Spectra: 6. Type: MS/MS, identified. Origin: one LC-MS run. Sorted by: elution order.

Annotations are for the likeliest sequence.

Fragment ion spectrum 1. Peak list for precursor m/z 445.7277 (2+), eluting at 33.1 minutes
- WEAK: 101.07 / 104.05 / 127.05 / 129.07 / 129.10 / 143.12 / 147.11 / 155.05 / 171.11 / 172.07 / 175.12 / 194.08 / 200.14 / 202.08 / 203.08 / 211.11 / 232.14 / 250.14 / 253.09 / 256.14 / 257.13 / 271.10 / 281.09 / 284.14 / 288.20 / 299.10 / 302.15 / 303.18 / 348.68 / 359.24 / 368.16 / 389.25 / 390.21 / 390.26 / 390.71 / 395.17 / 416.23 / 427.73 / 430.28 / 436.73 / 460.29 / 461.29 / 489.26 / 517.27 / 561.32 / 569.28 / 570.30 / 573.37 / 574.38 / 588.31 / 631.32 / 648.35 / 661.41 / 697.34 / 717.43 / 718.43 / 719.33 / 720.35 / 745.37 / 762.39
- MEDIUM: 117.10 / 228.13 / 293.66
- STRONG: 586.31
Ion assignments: 175.12 is y1 +R, 288.20 is y2 +L, 359.24 is y3 +A, 430.28 is y4 +A, 561.32 is y5 +M, 648.35 is y6 +S, 762.39 is y7 +N, 129.07 is b2 +GA, 631.32 is y6-NH3, 745.37 is y7-NH3, 101.07 is a2, 104.05 is imm M
Ranking:
#1 GANSMAALR 0.90
Theoretical neutral mass: 889.4440 Da | Share of listed intensity explained: 14% | Source protein: Citrate synthase (citZ, A0ABT6TCM1) | Protein positions: 86-94 | Residues the ladder does not order: G1-A2

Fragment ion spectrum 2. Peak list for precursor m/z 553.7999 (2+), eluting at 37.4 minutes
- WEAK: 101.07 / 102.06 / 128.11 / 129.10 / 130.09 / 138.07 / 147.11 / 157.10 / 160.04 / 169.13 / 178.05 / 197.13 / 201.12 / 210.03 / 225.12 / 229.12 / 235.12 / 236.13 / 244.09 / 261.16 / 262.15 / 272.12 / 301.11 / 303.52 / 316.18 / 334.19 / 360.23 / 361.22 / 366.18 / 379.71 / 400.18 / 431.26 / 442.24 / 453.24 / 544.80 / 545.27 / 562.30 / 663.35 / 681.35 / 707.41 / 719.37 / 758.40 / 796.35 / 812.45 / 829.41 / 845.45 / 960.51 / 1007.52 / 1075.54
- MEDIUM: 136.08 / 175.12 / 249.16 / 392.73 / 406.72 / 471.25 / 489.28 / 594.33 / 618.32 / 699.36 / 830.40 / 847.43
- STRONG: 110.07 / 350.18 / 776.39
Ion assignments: 147.11 is y1 +K, 261.16 is y3 +GG, 360.23 is y4 +V, 431.26 is y5 +A, 594.33 is y6 +Y, 707.41 is y7 +I, 1007.52 is y10 +GDQ, 157.10 is b2 +VG, 272.12 is b3 +D, 400.18 is b4 +Q, 130.09 is y1-NH3, 829.41 is b8-NH3, 129.10 is a2, 101.07 is imm Q, 136.08 is imm Y
Ranking:
#1 VGDQIYAVGGK 0.99
Theoretical neutral mass: 1105.5768 Da | Share of listed intensity explained: 17% | Source protein: Trypsin-like peptidase domain-containing protein (KB449_36150, A0ABT6TUB9) | Protein positions: 319-329 | Residues the ladder does not order: none

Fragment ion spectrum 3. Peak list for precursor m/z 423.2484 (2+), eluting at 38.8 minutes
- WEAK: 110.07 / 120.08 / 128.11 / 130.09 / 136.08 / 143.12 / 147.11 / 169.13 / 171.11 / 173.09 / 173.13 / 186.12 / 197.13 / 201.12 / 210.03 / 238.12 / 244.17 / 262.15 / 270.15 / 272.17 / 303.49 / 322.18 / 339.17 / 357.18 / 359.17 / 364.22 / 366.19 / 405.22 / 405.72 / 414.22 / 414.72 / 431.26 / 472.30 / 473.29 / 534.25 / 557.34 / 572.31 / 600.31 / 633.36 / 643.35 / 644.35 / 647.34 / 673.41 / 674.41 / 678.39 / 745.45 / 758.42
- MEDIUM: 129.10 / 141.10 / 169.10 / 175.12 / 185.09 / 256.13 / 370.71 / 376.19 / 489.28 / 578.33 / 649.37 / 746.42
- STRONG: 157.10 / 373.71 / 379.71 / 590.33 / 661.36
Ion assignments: 147.11 is y1 +K, 431.26 is y4 +ANV, 578.33 is y5 +F, 649.37 is y6 +A, 746.42 is y7 +P, 373.71 is y7++, 197.13 is b2 +VP, 600.31 is b6, 129.10 is y1-H2O, 130.09 is y1-NH3, 169.13 is a2, 120.08 is imm F
Ranking:
#1 VPAFANVK 0.99
Theoretical neutral mass: 844.4807 Da | Share of listed intensity explained: 24% | Source protein: Peptide ABC transporter substrate-binding protein (KB449_21935, A0ABT6TL90) | Protein positions: 327-334 | Residues the ladder does not order: A5-N6

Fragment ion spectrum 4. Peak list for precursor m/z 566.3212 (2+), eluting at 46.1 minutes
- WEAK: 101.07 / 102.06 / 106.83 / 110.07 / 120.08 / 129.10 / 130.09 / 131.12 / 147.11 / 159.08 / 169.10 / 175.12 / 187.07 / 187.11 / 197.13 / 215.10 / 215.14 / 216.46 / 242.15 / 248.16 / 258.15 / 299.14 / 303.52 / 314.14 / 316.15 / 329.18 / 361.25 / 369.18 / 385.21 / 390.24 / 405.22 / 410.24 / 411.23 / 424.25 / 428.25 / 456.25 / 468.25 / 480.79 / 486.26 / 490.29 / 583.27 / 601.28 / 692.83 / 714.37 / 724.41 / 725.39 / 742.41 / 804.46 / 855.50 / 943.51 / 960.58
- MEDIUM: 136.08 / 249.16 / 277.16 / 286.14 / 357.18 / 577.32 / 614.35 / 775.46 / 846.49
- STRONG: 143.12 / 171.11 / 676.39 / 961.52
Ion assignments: 147.11 is y1 +K, 614.35 is y6, 742.41 is y7 +Q, 855.50 is y8 +I, 428.25 is y8++, 277.16 is b2 +LY, 390.24 is b3 +I, 129.10 is y1-H2O, 130.09 is y1-NH3, 724.41 is y7-H2O, 725.39 is y7-NH3, 249.16 is a2, 101.07 is imm Q, 136.08 is imm Y
Ranking:
#1 LYIQPGDVVK 0.90
Theoretical neutral mass: 1130.6336 Da | Share of listed intensity explained: 21% | Source protein: Efflux RND transporter periplasmic adaptor subunit (KB449_16190, A0ABT6TI65) | Protein positions: 104-113 | Residues the ladder does not order: L1-Y2, P5-V9

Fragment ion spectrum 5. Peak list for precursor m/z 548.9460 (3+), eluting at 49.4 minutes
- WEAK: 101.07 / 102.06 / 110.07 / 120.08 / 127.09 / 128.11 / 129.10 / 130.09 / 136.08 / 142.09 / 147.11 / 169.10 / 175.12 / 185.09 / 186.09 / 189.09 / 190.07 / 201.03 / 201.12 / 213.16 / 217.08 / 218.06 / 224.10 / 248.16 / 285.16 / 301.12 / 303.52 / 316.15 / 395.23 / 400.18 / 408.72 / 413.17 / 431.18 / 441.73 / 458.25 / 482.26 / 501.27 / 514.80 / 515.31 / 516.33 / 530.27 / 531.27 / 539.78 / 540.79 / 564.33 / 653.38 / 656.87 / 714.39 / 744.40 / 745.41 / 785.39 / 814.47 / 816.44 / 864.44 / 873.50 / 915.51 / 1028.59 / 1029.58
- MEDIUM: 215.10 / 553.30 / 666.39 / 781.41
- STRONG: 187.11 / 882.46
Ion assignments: 175.12 is y1 +R, 653.38 is y5, 816.44 is y6 +Y, 408.72 is y6++, 915.51 is y7 +V, 458.25 is y7++, 1028.59 is y8 +L, 514.80 is y8++, 564.33 is y9++ +V, 656.87 is y11++ +GQ, 714.39 is y12++ +D, 218.06 is b2 +GC[Carbamidomethyl], 785.39 is y13-H2O++, 190.07 is a2, 101.07 is imm Q, 110.07 is imm H, 136.08 is imm Y
Ranking:
#1 GC[Carbamidomethyl]DGQVLVYHDLIR 0.99
Theoretical neutral mass: 1643.8090 Da | Share of listed intensity explained: 17% | Source protein: 3-methyl-2-oxobutanoate hydroxymethyltransferase (panB, A0ABT6TFJ8) | Protein positions: 210-223 | Residues the ladder does not order: G1-C2, G4-Q5, H10-I13

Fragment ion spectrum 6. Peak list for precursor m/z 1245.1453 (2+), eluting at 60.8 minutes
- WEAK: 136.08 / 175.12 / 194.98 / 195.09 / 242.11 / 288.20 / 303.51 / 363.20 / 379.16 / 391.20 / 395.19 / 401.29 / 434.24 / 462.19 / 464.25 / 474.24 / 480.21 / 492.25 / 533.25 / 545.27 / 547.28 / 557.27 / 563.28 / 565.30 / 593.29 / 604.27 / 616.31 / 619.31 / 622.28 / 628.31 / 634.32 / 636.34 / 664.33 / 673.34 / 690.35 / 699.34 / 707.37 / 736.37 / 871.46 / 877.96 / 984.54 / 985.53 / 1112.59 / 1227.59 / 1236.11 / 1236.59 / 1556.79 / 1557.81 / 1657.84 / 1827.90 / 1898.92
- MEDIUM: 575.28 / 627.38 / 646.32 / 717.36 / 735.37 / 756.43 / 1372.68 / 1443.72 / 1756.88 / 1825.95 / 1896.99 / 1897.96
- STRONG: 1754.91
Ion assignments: 175.12 is y1 +R, 288.20 is y2 +I, 401.29 is y3 +L, 627.38 is y5 +PE, 756.43 is y6 +E, 871.46 is y7 +D, 984.54 is y8 +L, 1112.59 is y9 +Q, 1372.68 is y11 +EM, 1443.72 is y12 +A, 1556.79 is y13 +L, 1657.84 is y14 +T, 1754.91 is y15 +P, 877.96 is y15++, 1825.95 is y16 +A, 1896.99 is y17 +A, 480.21 is b5, 593.29 is b6 +I, 664.33 is b7 +A, 735.37 is b8 +A, 242.11 is b3-H2O, 575.28 is b6-H2O, 646.32 is b7-H2O, 717.36 is b8-H2O, 565.30 is a6, 636.34 is a7, 707.37 is a8, 379.16 is int. TGYG, 391.20 is int. GYGI, 136.08 is imm Y
Ranking:
#1 TTGYGIAAPTLAEMQLDEPELIR 0.99
Theoretical neutral mass: 2488.2519 Da | Share of listed intensity explained: 65% | Source protein: Stage IV sporulation protein A (spoIVA, A0ABT6TF68) | Protein positions: 362-384 | Residues the ladder does not order: T1-G5, E13-M14, P19-E20

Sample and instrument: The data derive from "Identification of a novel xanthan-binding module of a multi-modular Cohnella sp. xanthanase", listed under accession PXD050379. Sample organism: Cohnella sp. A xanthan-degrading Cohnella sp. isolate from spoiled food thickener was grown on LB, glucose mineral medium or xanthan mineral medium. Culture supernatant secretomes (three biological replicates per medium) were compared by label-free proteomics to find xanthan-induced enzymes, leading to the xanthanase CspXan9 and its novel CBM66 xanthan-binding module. Conditions of this sample: strain: 56 VKM B-36720; genome: JAZDQE000000000; material: culture supernatant (secretome); extract: in-gel tryptic digest. The digest was prepared with trypsin. Fragmentation: HCD; instrument: Q Exactive HF.